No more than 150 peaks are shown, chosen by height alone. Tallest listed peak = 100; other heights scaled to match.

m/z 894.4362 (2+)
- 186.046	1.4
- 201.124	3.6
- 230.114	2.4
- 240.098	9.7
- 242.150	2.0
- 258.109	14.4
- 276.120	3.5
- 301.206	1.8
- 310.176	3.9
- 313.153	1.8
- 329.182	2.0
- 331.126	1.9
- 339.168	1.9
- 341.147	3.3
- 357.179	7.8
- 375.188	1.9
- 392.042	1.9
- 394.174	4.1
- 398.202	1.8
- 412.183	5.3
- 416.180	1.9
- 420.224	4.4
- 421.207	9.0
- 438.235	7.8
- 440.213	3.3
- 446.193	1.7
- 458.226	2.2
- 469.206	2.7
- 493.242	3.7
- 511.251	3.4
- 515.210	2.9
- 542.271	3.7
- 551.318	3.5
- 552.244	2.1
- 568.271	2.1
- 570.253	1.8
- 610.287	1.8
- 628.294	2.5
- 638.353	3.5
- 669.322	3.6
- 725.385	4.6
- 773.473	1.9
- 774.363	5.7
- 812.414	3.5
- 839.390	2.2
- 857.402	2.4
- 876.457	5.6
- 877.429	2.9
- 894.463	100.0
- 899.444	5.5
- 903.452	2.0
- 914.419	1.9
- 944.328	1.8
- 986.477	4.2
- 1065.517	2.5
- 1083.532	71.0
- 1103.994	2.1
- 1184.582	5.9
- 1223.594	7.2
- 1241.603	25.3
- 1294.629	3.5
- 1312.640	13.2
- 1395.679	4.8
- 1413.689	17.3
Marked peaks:
310.176 y2 +YK
438.235 y3 +Q
551.318 y4 +I
638.353 y5 +S
725.385 y6 +S
812.414 y7 +S
899.444 y8 +S
986.477 y9 +S
1083.532 y10 +P
542.271 y10++
1184.582 y11 +T
1241.603 y12 +G
1312.640 y13 +A
1413.689 y14 +T
276.120 b3 +SST
375.188 b4 +V
420.224 y3-H2O
421.207 y3-NH3
1065.517 y10-H2O
1223.594 y12-H2O
1294.629 y13-H2O
1395.679 y14-H2O
258.109 b3-H2O
357.179 b4-H2O
458.226 b5-H2O
201.124 internal-TV
230.114 internal-TAG
242.150 internal-IQ
329.182 internal-SIQ
Putative peptide: SSTVTAGTPSSSSSIQYK
Probability: 0.99
Modifications: none; Precursor mass error: -0.4 ppm; Matched intensity: 55%; Protein match: Serine/threonine-protein kinase KIC1 (KIC1, P38692); Position in protein: 618-635; Measured neutral mass: 1786.858 Da; Order taken from the database: S1-T3, Y17-K18

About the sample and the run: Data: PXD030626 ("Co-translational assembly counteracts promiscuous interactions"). Sample species: Saccharomyces cerevisiae. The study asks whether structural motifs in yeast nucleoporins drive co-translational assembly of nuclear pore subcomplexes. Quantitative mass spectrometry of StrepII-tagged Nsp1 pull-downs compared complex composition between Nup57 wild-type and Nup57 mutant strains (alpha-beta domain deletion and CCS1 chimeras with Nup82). Strep-Tactin affinity pull-down eluates reduced (TCEP), alkylated (IAA), S-trap tryptic digestion, OASIS desalting; nano-LC C18 (50 cm) 90 min gradient, data-dependent HCD on Orbitrap Fusion Lumos. Experimental condition: material: affinity pull-down eluate. Digestion enzyme: trypsin. Acquired on Orbitrap Fusion Lumos. These are deconvoluted peaks, so an ion of higher charge, the precursor included, can appear at its 1+ m/z.